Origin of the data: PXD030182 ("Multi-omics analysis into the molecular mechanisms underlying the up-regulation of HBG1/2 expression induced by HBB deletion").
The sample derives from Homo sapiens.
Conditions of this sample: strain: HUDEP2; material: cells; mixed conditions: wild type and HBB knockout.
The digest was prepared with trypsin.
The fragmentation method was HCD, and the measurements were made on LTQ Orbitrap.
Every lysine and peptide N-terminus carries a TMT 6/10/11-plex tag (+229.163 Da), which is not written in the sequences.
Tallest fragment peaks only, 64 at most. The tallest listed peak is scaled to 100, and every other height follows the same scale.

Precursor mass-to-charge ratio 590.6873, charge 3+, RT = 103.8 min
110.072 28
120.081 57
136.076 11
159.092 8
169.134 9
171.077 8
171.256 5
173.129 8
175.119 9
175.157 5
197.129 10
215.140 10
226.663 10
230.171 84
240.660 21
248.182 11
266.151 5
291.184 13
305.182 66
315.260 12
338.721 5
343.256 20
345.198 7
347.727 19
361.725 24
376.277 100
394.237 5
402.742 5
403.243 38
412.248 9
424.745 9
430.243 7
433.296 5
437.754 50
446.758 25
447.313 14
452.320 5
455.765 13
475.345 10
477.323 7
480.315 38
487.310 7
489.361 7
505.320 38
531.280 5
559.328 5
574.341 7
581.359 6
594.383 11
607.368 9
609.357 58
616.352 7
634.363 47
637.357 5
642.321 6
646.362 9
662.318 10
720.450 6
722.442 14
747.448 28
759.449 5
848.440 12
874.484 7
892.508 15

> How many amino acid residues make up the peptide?
Peptide length = 11 residues.

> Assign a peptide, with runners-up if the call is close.
LHELTSLLEEK
Posterior probability: 0.99

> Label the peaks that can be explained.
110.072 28 imm(H)
120.081 57 ?
136.076 11 ?
159.092 8 ?
169.134 9 ?
171.077 8 ?
171.256 5 ?
173.129 8 ?
175.119 9 ?
175.157 5 ?
197.129 10 internal-LT-H2O
215.140 10 internal-LT
226.663 10 ?
230.171 84 whole tag
240.660 21 b2²⁺
248.182 11 ?
266.151 5 ?
291.184 13 ?
305.182 66 b3²⁺
315.260 12 a1
338.721 5 ?
343.256 20 b1
345.198 7 ?
347.727 19 ?
361.725 24 b4²⁺
376.277 100 y1
394.237 5 ?
402.742 5 ?
403.243 38 b5-H2O²⁺
412.248 9 b5²⁺
424.745 9 ?
430.243 7 ?
433.296 5 ?
437.754 50 ?
446.758 25 b6-H2O²⁺
447.313 14 ?
452.320 5 a2
455.765 13 b6²⁺
475.345 10 ?
477.323 7 ?
480.315 38 b2
487.310 7 y2-H2O
489.361 7 ?
505.320 38 y2
531.280 5 ?
559.328 5 ?
574.341 7 ?
581.359 6 ?
594.383 11 ?
607.368 9 ?
609.357 58 b3
616.352 7 y3-H2O
634.363 47 y3
637.357 5 y9-NH3²⁺
642.321 6 ?
646.362 9 ?
662.318 10 ?
720.450 6 ?
722.442 14 b4
747.448 28 y4
759.449 5 ?
848.440 12 ?
874.484 7 ?
892.508 15 b6-H2O

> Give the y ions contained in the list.
y1, y2, y3 and y4.

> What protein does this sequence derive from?
Protein POF1B (POF1B, Q8WVV4), residues 503 to 513.

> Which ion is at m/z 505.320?
For m/z 505.320, the assignment is y2: the last 2 residues (EK), charge 1+.

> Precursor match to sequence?
m/z (calc) = 590.6853; error = +3.4 ppm.